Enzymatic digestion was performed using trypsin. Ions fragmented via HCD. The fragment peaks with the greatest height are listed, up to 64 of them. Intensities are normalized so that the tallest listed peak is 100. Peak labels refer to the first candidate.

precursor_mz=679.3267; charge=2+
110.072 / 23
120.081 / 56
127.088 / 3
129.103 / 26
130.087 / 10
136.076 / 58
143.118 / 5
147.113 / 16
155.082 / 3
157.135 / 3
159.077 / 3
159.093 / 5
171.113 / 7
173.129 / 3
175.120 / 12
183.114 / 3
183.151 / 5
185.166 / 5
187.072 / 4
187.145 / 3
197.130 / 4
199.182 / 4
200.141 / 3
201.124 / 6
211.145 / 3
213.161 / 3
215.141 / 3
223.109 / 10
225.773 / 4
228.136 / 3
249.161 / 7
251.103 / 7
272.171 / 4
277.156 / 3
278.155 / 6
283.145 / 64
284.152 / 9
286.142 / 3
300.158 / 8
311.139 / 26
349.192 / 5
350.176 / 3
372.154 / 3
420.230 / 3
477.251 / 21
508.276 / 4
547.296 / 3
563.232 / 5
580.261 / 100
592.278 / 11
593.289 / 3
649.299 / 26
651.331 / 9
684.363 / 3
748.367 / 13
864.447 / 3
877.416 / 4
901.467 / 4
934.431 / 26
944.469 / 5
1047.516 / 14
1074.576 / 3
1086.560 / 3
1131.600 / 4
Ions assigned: 147.113 is y1, 278.155 is y2, 349.192 is y3, 420.230 is y4, 477.251 is y5, 592.278 is y6, 649.299 is y7, 748.367 is y8, 877.416 is y9, 934.431 is y10, 1047.516 is y11, 311.139 is b2, 129.103 is y1-H2O, 130.087 is y1-NH3, 283.145 is a2, 143.118 is int. LG-CO, 159.077 is int. GE-CO, 171.113 is int. LG, 187.072 is int. GE, 249.161 is int. YL-CO, 277.156 is int. YL, 286.142 is int. GEV, 300.158 is int. LGE, 120.081 is imm(F), 136.076 is imm(Y)
Likeliest peptide: FYLGEVGN[Deamidated]GAAMK
Confidence: firm, 99%
Competing matches: none found
Modified residues: deamidation on N8
Calculated mass: 1356.6384 Da
Explained intensity: 60%
Bond coverage: 11 of 12
Measured neutral mass: 1356.639 Da
Order not fixed by the main ion series: F1-Y2